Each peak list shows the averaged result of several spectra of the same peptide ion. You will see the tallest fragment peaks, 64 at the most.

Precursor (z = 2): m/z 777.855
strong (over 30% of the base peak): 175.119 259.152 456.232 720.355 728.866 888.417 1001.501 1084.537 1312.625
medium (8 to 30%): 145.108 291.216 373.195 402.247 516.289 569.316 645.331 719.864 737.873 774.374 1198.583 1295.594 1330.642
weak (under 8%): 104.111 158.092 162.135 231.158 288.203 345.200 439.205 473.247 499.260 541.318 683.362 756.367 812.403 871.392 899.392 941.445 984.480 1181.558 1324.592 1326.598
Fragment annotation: {"145.108": "cleaved tag", "158.092": "y1-NH3", "175.119": "y1", "231.158": "a1", "259.152": "b1", "288.203": "y2", "345.200": "a2", "373.195": "b2", "402.247": "y3", "456.232": "b3-H3PO4", "499.260": "y4-NH3", "516.289": "y4", "569.316": "b4-H3PO4", "645.331": "y5", "683.362": "b5-H3PO4", "728.866": "precursor-H3PO4++", "756.367": "y6-H2O", "774.374": "y6", "812.403": "b6-H3PO4", "871.392": "y7-NH3", "888.417": "y7", "941.445": "b7-H3PO4", "984.480": "y8-NH3", "1001.501": "y8", "1084.537": "y9-H3PO4", "1198.583": "y10-H3PO4"}
What it could be:
- (itraq4)-NNT(ph)LNEENNLR	99%
PTMs: an iTRAQ 4-plex tag on the N-terminus and phosphorylation on T3
Calculated mass: 1553.6957 Da
Cleavages seen: 10 of 10

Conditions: The analysed material came from Plasmodium falciparum. The method of fragmentation was HCD.